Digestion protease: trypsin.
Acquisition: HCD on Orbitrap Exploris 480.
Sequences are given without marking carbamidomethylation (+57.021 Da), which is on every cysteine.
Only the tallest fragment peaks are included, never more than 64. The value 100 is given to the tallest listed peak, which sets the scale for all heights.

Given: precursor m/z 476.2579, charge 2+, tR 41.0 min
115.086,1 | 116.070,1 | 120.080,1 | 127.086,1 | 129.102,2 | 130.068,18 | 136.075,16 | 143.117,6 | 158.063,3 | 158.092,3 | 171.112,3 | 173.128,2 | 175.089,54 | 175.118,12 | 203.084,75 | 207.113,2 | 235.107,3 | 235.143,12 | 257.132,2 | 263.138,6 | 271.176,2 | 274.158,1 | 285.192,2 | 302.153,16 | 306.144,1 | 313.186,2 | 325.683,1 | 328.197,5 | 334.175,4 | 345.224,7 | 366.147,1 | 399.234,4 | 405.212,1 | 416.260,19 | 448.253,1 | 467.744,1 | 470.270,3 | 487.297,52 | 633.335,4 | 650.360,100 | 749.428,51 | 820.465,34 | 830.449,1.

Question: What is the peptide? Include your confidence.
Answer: MAVYAAGLR
Reliability: 0.99

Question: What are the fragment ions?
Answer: 175.12 y1 +R; 345.22 y3 +GL; 416.26 y4 +A; 487.30 y5 +A; 650.36 y6 +Y; 325.68 y6(2+); 749.43 y7 +V; 820.47 y8 +A; 203.08 b2 +MA; 302.15 b3 +V; 158.09 y1-17; 271.18 y2-17; 328.20 y3-17; 399.23 y4-17; 470.27 y5-17; 633.34 y6-17; 175.09 a2; 274.16 a3; 467.74 parent-17(2+); 143.12 int(AV-28); 171.11 int(AV); 207.11 int(YA-28); 235.11 int(YA); 235.14 int(VY-28); 263.14 int(VY); 306.14 int(YAA); 313.19 int(AAGL); 334.18 int(AVY); 405.21 int(AVYA); 136.08 imm Y

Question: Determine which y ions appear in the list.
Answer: y1, y3, y4, y5, y6, y7 and y8.

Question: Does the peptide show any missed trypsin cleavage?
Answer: Zero missed sites.